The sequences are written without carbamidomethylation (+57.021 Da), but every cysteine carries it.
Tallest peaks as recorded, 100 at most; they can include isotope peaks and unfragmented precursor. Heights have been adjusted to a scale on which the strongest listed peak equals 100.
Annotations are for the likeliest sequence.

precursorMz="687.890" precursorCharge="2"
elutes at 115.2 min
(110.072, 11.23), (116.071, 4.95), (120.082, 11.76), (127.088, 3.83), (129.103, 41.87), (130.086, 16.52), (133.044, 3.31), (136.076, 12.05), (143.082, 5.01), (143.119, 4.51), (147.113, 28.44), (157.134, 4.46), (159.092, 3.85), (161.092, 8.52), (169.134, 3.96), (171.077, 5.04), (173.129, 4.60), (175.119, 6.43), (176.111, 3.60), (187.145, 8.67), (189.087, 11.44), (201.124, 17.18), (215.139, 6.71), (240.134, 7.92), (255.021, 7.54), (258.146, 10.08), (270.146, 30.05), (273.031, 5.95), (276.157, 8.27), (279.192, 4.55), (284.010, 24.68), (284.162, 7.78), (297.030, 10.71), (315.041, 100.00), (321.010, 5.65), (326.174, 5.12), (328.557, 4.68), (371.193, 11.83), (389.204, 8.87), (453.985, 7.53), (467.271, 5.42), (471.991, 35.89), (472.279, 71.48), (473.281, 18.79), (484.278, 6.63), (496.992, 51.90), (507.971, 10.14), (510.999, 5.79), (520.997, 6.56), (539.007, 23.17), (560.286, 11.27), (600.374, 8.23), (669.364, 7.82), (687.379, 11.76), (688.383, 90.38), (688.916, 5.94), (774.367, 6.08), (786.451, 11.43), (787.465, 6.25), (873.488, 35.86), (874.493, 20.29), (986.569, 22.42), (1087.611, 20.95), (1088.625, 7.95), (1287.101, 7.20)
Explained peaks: 147.113 -> y1 +K, 276.157 -> y2 +Q(deam), 472.279 -> y4 +PV, 600.374 -> y5 +K, 786.451 -> y6 +W, 873.488 -> y7 +S, 986.569 -> y8 +L, 1087.611 -> y9 +T, 189.087 -> b2 +ST, 389.204 -> b4 +VT, 129.103 -> y1-H2O, 130.086 -> y1-NH3, 258.146 -> y2-H2O, 171.077 -> b2-H2O, 270.146 -> b3-H2O, 371.193 -> b4-H2O, 484.278 -> b5-H2O, 161.092 -> a2, 326.174 -> internal-PVQ(deam), 159.092 -> imm W, 473.281 -> y4 iso1, 874.493 -> y7 iso1
Hits:
- STVTLSWKPVQ(deam)K (0.99)
Calculated monoisotopic mass: 1373.7555 Da | Bonds covered: 9 of 11 | Species: Homo sapiens | Measured neutral mass: 1373.765 Da | Residues the ladder does not order: S1-T2, P9-V10

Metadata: Taxon: Homo sapiens. The protease used was trypsin. The peptide ions were fragmented by HCD.